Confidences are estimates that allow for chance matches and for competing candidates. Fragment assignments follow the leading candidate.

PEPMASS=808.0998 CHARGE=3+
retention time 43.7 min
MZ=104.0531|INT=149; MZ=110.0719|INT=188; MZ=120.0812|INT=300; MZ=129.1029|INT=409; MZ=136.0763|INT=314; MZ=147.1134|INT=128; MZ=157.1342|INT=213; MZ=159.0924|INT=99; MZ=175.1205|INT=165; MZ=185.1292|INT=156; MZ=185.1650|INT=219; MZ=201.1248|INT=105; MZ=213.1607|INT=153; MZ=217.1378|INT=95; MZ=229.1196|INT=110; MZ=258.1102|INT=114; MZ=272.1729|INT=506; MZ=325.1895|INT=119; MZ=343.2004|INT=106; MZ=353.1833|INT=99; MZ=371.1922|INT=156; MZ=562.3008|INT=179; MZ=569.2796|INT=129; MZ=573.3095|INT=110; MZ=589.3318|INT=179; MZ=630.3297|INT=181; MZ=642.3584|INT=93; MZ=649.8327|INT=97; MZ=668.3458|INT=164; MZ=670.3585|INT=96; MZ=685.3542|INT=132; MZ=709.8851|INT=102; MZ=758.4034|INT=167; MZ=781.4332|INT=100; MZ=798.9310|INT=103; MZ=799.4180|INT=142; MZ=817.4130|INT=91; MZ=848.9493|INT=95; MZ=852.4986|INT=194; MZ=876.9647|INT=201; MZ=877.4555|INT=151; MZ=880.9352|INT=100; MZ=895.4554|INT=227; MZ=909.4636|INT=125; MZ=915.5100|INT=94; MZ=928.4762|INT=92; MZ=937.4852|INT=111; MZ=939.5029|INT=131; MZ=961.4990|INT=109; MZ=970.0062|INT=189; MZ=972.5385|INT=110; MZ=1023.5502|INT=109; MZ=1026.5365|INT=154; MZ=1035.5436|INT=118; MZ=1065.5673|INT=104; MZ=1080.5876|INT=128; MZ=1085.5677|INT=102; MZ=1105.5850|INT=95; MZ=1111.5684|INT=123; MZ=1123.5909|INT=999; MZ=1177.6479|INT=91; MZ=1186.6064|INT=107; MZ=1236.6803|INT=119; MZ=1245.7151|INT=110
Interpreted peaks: y1 at 175.1205 | y5 at 569.2796 | y6 at 668.3458 | y7 at 781.4332 | y9 at 939.5029 | y10 at 1026.5365 | y11 at 1123.5909 | y11²⁺ at 562.3008 | y12 at 1236.6803 | y18²⁺ at 876.9647 | y19²⁺ at 970.0062 | y22²⁺ at 1111.5684 | b3 at 258.1102 | b4 at 371.1922 | b6 at 670.3585 | b12 at 1186.6064 | y11-H2O at 1105.5850 | y19-NH3²⁺ at 961.4990 | b4-H2O at 353.1833 | a4 at 343.2004 | internal PFSGAL at 573.3095 | imm(H) at 110.0719 | imm(F) at 120.0812 | imm(W) at 159.0924
Interpretation: EAGLLWGPFSGALPSSALVEAGHR
Match probability: 90%
Mods: none; Molecular formula: C110H168N30O32; Monoisotopic mass: 2421.2441 Da; Mass error: +13.8 ppm; Intensity explained: 41%; Cleavages seen: 13 of 23; Protein's organism: Nitratidesulfovibrio vulgaris; Residues whose order the peaks leave open: E1-A2, G7-A12, S16-A17, E20-H23

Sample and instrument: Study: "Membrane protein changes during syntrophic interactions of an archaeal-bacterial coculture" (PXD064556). Species listed for the study: Nitratidesulfovibrio vulgaris str. Hildenborough and Methanococcus maripaludis S2. Conditions of this sample: material: whole cells; medium: CCMA medium, anaerobic, 37 °C; time: stationary phase. Proteolysis was carried out with trypsin. The mass spectrometer used was Orbitrap Exploris 480, with HCD as the fragmentation method.